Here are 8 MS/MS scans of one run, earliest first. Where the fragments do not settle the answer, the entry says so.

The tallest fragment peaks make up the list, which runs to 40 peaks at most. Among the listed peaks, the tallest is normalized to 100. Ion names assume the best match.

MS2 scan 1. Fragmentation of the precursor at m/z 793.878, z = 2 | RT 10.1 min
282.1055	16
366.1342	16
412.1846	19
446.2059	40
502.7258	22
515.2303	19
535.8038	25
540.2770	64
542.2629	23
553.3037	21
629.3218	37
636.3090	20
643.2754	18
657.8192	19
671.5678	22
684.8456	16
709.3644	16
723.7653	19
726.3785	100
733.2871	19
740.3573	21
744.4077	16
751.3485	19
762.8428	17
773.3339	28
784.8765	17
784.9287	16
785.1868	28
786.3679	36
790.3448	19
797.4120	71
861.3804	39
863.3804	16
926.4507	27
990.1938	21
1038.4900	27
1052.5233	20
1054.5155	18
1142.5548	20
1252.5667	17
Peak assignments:
412.1846 → QDAP internal
446.2059 → b4
515.2303 → b5-H2O
540.2770 → PKQDA internal
629.3218 → y6
643.2754 → b6-H2O
684.8456 → y13^2
709.3644 → y7-NH3
726.3785 → y7
740.3573 → b14-H2O^2
784.8765 → p-H2O^2
790.3448 → b7
797.4120 → y8
861.3804 → b8
926.4507 → y9
1054.5155 → y10
1252.5667 → y12-NH3
Leading candidate: SMVQSQEAPKQDAPA (near certain)
Measured neutral mass: 1585.741 Da

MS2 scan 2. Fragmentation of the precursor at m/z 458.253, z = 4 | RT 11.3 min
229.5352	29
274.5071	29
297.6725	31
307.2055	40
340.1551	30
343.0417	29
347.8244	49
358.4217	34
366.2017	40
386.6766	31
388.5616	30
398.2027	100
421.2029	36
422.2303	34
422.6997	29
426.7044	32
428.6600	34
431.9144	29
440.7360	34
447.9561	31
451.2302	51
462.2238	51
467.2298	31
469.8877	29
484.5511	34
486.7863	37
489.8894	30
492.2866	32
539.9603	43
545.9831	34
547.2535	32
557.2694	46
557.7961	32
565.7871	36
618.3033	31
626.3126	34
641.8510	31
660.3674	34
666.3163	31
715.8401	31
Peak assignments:
660.3674 → y6
Leading candidate: SASLVTIKESPGTLQEIG (toss-up)
Measured neutral mass: 1828.983 Da

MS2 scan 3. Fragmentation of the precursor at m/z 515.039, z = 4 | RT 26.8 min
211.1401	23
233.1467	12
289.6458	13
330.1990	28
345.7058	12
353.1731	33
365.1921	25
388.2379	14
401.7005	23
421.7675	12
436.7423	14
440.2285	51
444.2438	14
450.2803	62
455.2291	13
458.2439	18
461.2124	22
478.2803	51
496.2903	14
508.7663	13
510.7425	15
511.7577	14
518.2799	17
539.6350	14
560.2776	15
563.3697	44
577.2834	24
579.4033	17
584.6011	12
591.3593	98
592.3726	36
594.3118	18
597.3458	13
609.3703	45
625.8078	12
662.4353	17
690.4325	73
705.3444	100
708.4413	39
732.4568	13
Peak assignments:
233.1467 → y2
289.6458 → y5-NH3^2
330.1990 → y3
365.1921 → b3-H2O
478.2803 → b4-H2O
496.2903 → b4
508.7663 → y9-H2O^2
577.2834 → PRADH internal
591.3593 → b5-H2O
609.3703 → b5
625.8078 → y11^2
690.4325 → b6-H2O
705.3444 → PRADHQ internal
708.4413 → b6
Leading candidate: EPRLLVVTDPRADHQPLT (very likely)
Measured neutral mass: 2056.127 Da

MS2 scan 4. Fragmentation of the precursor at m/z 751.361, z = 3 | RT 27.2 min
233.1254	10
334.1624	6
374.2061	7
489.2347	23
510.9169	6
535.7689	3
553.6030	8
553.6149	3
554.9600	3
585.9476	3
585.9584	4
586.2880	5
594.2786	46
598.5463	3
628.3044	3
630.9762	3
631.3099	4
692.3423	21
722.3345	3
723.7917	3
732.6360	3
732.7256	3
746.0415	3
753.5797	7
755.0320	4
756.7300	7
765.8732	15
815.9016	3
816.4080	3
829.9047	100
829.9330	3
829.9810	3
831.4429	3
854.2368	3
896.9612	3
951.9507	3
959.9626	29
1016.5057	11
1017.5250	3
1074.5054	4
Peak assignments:
334.1624 → y3
374.2061 → PYL internal
489.2347 → PYLD internal
535.7689 → b10^2
594.2786 → y5
628.3044 → b13^2
692.3423 → b15^2
722.3345 → y6
765.8732 → b16^2
829.9047 → b17^2
959.9626 → b19^2
1016.5057 → b20^2
Leading candidate: [Acetyl]-ASANTRRVGDGAGGAFQPYLDS (very likely)
Measured neutral mass: 2251.061 Da

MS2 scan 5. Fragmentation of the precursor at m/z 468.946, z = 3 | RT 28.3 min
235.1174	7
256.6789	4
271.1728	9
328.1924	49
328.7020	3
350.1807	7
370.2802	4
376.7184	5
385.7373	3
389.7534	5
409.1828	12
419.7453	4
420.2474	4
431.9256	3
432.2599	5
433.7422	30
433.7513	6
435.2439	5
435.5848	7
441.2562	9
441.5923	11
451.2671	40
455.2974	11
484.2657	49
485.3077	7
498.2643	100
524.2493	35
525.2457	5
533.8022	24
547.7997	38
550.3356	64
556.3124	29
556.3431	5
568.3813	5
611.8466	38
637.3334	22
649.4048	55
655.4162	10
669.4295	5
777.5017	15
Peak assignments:
235.1174 → y2-H2O
350.1807 → y3
455.2974 → b5
524.2493 → y5
568.3813 → b6
637.3334 → y6
655.4162 → b7
Leading candidate: VAKVGISLLSSPHP (very likely)
Measured neutral mass: 1403.816 Da

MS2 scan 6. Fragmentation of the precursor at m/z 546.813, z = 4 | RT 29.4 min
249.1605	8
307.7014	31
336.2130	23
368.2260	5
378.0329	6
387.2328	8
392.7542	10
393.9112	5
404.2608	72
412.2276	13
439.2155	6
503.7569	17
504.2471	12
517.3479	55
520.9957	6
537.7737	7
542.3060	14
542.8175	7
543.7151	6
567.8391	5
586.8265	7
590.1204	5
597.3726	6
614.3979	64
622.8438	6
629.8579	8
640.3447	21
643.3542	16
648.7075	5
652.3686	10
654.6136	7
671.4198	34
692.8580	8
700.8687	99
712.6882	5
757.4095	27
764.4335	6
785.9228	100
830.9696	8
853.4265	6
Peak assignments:
307.7014 → y5^2
336.2130 → y6^2
387.2328 → y3-NH3
392.7542 → y7^2
404.2608 → y3
412.2276 → b4
517.3479 → y4
542.3060 → p-H2O^4
597.3726 → y5-NH3
614.3979 → y5
640.3447 → b6
643.3542 → b11^2
671.4198 → y6
700.8687 → b12^2
757.4095 → b13^2
764.4335 → y13-NH3^2
785.9228 → b14^2
Leading candidate: SRPAIDYNRVLDLGPITKR (very likely)
Measured neutral mass: 2183.223 Da

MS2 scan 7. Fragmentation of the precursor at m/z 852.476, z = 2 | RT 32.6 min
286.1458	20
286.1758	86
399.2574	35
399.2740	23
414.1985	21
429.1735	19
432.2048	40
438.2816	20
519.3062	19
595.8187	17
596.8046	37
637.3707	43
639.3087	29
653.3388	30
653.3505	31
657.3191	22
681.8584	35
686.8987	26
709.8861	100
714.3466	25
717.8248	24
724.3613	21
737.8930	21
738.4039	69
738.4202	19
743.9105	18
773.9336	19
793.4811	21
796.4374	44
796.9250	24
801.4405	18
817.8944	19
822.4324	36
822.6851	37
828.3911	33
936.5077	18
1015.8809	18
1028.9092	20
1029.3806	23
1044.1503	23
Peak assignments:
286.1758 → y3
399.2574 → y4
653.3505 → b11^2
709.8861 → b12^2
738.4039 → b13^2
801.4405 → y8
Leading candidate: IPSYKWKTDSVIGPI (likely)
Measured neutral mass: 1702.937 Da

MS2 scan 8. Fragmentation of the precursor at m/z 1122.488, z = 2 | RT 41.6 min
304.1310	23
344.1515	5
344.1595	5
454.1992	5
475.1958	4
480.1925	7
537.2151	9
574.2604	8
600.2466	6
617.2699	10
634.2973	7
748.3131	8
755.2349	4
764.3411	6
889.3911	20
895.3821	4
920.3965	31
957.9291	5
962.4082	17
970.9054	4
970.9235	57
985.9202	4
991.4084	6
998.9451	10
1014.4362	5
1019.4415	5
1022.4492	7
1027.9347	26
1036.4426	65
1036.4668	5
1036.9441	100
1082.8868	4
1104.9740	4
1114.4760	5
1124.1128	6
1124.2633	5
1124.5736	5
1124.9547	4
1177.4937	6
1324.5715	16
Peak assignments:
304.1310 → y3
344.1595 → b3
475.1958 → b4
480.1925 → GQYM internal
574.2604 → b5
617.2699 → PNGGQY internal
889.3911 → b16^2
920.3965 → y9
962.4082 → b17-NH3^2
970.9235 → b17^2
1027.9347 → b18-NH3^2
1036.4426 → b18^2
1036.9441 → b18^2 isotope
1177.4937 → b10
1324.5715 → b11
Leading candidate: TNQMVGHFDFFPNGGQYMPG (very likely)
Measured neutral mass: 2242.961 Da

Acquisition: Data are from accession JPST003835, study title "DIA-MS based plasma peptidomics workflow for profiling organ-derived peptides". The analysed material came from Mus musculus. Sample details: material: pancreas; extract: endogenous peptide extract. The spectra come from peptides that were not subjected to protease digestion. Acquisition instrument: timsTOF HT.